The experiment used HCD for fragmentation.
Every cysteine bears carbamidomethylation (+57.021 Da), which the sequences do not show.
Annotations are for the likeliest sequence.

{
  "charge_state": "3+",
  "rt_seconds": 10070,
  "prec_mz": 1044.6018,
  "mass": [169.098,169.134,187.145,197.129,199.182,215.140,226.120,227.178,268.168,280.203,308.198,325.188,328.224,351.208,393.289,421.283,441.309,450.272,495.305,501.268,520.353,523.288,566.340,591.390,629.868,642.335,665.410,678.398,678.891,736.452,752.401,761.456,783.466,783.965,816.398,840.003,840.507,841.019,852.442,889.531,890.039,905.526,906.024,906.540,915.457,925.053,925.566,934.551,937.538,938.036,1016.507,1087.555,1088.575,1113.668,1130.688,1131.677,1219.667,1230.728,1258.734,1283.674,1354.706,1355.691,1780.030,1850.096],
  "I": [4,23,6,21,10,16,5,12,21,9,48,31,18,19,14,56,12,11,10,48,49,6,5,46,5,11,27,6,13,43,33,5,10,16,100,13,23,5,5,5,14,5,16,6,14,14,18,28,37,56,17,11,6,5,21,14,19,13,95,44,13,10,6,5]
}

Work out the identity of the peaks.
501.268 = y4, 816.398 = y7 +PAM(ox), 915.457 = y8 +V, 1016.507 = y9 +T, 1087.555 = y10 +A, 1283.674 = y12 +PV, 642.335 = y12 2+, 1354.706 = y13 +A, 937.538 = y18 2+, 495.305 = b5, 566.340 = b6 +A, 665.410 = b7 +V, 736.452 = b8 +A, 934.551 = b10 +PT, 1130.688 = b12 +PV, 1258.734 = b13 +Q, 629.868 = b13 2+, 678.398 = b14 2+ +P, 783.466 = b16 2+ +PI, 840.003 = b17 2+ +I, 889.531 = b18 2+ +V, 925.053 = b19 2+ +A, 752.401 = y7-CH4SO, 1219.667 = y12-CH4SO, 905.526 = y18-CH4SO 2+, 1230.728 = a13, 169.098 = AP internal, 169.134 = PV-CO internal, 197.129 = PV internal, 199.182 = II-CO internal, 226.120 = QP internal, 227.178 = II internal, 268.168 = PAV internal, 308.198 = PPI internal, 325.188 = PVQ internal, 421.283 = PPII internal, 520.353 = PPIIV internal, 523.288 = PTPVQ internal, 591.390 = PPIIVA internal, 783.965 = b16 2+ M+1, 840.507 = b17 2+ M+1, 938.036 = y18 2+ M+1

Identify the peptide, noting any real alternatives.
RAPAVAVAPTPVQPPIIVAPVATVPAM(ox)PQEK - 0.99

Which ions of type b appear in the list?
b5, b6, b7, b8, b10, b12, b13, b14, b16, b17, b18 and b19.

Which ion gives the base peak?
Ion y7 is the peak at m/z 816.398: the last 7 residues (PAMPQEK), charge 1+.

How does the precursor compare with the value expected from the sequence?
m/z (calc) = 1044.5932; error = +8.3 ppm.

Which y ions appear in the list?
y4, y7, y8, y9, y10, y12, y13 and y18.